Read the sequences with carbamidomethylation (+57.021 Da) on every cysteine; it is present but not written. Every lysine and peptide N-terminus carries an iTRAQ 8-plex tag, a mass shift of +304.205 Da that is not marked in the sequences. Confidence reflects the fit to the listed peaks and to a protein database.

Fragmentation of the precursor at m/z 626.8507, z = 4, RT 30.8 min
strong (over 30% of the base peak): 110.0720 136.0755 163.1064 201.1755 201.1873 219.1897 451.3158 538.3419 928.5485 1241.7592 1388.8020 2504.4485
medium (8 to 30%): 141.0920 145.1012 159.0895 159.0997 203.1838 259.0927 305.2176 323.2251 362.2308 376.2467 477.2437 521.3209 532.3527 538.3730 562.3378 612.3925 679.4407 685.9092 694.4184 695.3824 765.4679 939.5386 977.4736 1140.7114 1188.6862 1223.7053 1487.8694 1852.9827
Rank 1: AAIRPDIVTFVHDNISK
Certainty: very strong
PTMs: only the fixed ones
Formula: C99[13C]14H186N30[15N]2O31
Calculated monoisotopic mass: 2503.4372 Da
Intensity explained: 53%
Precursor neutral mass: 2503.374 Da
Stretches of unproven order: A2-D6, H12-D13, N14-I15
Assignments:
110.0720 → imm H
376.2467 → b1+
451.3158 → y1+
521.3209 → b7++
532.3527 → a3+
538.3419 → y2+
562.3378 → b8-NH3++
612.3925 → b9-H2O++
685.9092 → b10-H2O++
765.4679 → y4+
928.5485 → b6+
1140.7114 → b8+
1223.7053 → b9-H2O+
1241.7592 → b9+
1388.8020 → b10+
1487.8694 → b11+
2504.4485 → parent+

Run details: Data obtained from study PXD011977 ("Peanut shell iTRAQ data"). Sample source (organism): Arachis hypogaea. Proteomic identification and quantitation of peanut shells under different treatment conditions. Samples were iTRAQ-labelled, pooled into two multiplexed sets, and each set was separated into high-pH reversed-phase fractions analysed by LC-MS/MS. Sample details: run type: fraction series; material: shell; extract: high-pH reversed-phase peptide fraction; itraq channels: mixed treatment conditions. Proteolytic enzyme: trypsin. The instrument was TripleTOF 5600.